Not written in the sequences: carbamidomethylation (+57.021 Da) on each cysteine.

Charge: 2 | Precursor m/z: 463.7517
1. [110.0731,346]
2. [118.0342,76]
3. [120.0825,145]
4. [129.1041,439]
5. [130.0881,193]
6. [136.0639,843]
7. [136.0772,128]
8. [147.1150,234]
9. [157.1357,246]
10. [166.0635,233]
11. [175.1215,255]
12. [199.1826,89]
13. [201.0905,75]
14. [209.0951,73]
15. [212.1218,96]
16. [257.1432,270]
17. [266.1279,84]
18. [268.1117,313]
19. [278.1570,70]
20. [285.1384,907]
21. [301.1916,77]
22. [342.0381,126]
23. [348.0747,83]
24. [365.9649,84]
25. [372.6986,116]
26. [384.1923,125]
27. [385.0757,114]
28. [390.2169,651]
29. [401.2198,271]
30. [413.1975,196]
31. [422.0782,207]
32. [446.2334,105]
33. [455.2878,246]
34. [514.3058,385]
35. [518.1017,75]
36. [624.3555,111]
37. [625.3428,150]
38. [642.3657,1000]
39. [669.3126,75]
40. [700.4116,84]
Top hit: FHQLPER
Estimated confidence: 0.99
Calculated mass: 925.4770 Da; Cleavages seen: 5 of 6; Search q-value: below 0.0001; Protein: Oxidoreductase (CKN69_08135, A0A7Z8CZ68); Measured neutral mass: 925.489 Da
Assignments:
1. [110.0731,346] [imm(H)]
2. [118.0342,76] [n/a]
3. [120.0825,145] [imm(F)]
4. [129.1041,439] [n/a]
5. [130.0881,193] [n/a]
6. [136.0639,843] [n/a]
7. [136.0772,128] [n/a]
8. [147.1150,234] [n/a]
9. [157.1357,246] [n/a]
10. [166.0635,233] [n/a]
11. [175.1215,255] [y1]
12. [199.1826,89] [n/a]
13. [201.0905,75] [n/a]
14. [209.0951,73] [n/a]
15. [212.1218,96] [n/a]
16. [257.1432,270] [a2]
17. [266.1279,84] [internal-HQ]
18. [268.1117,313] [n/a]
19. [278.1570,70] [n/a]
20. [285.1384,907] [b2]
21. [301.1916,77] [n/a]
22. [342.0381,126] [n/a]
23. [348.0747,83] [n/a]
24. [365.9649,84] [n/a]
25. [372.6986,116] [n/a]
26. [384.1923,125] [y3-NH3]
27. [385.0757,114] [n/a]
28. [390.2169,651] [y6^2]
29. [401.2198,271] [y3]
30. [413.1975,196] [b3]
31. [422.0782,207] [n/a]
32. [446.2334,105] [n/a]
33. [455.2878,246] [n/a]
34. [514.3058,385] [y4]
35. [518.1017,75] [n/a]
36. [624.3555,111] [y5-H2O]
37. [625.3428,150] [y5-NH3]
38. [642.3657,1000] [y5]
39. [669.3126,75] [n/a]
40. [700.4116,84] [n/a]

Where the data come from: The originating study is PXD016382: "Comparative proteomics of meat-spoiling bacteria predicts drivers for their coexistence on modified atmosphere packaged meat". Recorded for this sample: material: bacterial cells; medium: meat simulation medium; time: exponential growth phase. Peptides were generated by digestion with trypsin. Precursors were fragmented using HCD; instrument: Q Exactive HF-X.